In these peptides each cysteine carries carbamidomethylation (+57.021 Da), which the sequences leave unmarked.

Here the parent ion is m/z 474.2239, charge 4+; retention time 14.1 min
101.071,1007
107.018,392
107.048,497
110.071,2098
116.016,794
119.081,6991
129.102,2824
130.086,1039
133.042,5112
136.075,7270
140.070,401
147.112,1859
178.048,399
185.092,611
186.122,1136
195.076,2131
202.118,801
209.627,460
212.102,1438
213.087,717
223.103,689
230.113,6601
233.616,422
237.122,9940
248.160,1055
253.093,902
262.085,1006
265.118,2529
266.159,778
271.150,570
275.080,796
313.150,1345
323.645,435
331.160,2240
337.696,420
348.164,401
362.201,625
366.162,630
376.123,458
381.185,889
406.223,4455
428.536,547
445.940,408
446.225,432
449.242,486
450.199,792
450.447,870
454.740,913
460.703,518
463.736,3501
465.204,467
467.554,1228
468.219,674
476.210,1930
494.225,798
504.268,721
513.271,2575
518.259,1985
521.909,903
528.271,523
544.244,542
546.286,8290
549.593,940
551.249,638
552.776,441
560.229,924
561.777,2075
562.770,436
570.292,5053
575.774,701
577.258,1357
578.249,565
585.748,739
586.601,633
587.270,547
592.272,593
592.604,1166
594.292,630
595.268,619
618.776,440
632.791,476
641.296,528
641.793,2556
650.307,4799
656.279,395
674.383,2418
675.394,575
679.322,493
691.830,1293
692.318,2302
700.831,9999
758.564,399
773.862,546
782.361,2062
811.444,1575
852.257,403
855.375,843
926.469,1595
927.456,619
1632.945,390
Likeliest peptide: TQTYTCNVDHKPSNTK
Conf.: high, 99%
Calculated monoisotopic mass: 1892.8687 Da
Precursor mass error: -1.1 ppm
Backbone bonds with an ion: 13 of 15
Protein match: Immunoglobulin heavy constant gamma 2 (IGHG2, P01859)
Species: Homo sapiens
Observed mass: 1892.866 Da
Order taken from the database: T1-Q2, P12-S13
Peak identities: 101.071 is immonium Q | 110.071 is immonium H | 129.102 is y1-H2O | 130.086 is y1-NH3 | 133.042 is immonium C(cam) | 136.075 is immonium Y | 147.112 is y1 | 185.092 is internal PS | 202.118 is a2 | 212.102 is b2-H2O | 213.087 is b2-NH3 | 230.113 is b2 | 237.122 is internal TY-CO | 248.160 is y2 | 253.093 is internal DH | 262.085 is internal TC | 265.118 is internal TY | 266.159 is internal HK | 271.150 is y7+++ | 275.080 is internal CN | 313.150 is b3-H2O | 331.160 is b3 | 337.696 is y6++ | 362.201 is y3 | 366.162 is internal TYT | 381.185 is internal DHK | 406.223 is y7++ | 450.199 is b11+++ | 463.736 is y8++ | 467.554 is y12+++ | 476.210 is b4-H2O | 494.225 is b4 | 504.268 is y9-H2O++ | 513.271 is y9++ | 521.909 is y13+++ | 528.271 is y5-H2O | 546.286 is y5 | 561.777 is y10-NH3++ | 570.292 is y10++ | 577.258 is b5-H2O | 578.249 is b5-NH3 | 595.268 is b5 | 641.296 is y11-H2O++ | 641.793 is y11-NH3++ | 650.307 is y11++ | 674.383 is y6 | 691.830 is y12-H2O++ | 692.318 is y12-NH3++ | 700.831 is y12++ | 782.361 is y13++ | 811.444 is y7 | 926.469 is y8

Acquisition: In terms of species, the sample is from Homo sapiens. The data were collected using HCD fragmentation.